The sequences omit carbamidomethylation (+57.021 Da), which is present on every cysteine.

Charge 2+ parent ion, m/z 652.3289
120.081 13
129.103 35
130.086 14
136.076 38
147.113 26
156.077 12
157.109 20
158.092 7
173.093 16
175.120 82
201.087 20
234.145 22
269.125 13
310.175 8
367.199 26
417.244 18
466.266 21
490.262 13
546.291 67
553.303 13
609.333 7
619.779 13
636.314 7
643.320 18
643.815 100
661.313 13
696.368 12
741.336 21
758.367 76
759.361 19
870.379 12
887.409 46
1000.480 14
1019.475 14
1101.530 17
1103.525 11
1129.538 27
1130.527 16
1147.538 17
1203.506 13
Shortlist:
- RQNMLDEIER - firm
Modified residues: none
Molecular formula: C52H90N18O19S
Explained intensity: 61%
Cleavages seen: 7 of 9
Measured neutral mass: 1302.643 Da
Interpreted peaks: 175.120 = y1; 417.244 = y3; 546.291 = y4; 661.313 = y5; 1019.475 = y8; 1147.538 = y9; 758.367 = b6; 887.409 = b7; 1000.480 = b8; 1129.538 = b9; 157.109 = y1-H2O; 158.092 = y1-NH3; 1130.527 = y9-NH3; 741.336 = b6-NH3; 870.379 = b7-NH3; 1101.530 = a9; 643.320 = precursor-H2O²⁺; 643.815 = precursor-NH3²⁺

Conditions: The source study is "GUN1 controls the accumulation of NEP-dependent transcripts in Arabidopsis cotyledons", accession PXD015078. Sample origin: Arabidopsis thaliana. Sample details: strain: Col-0; genotype: wild type; material: seedlings (cotyledons); treatment: lincomycin; time: 6 days after sowing; extract: soluble protein fraction. Proteins were subjected to digestion with trypsin. The peptides were measured on Q Exactive.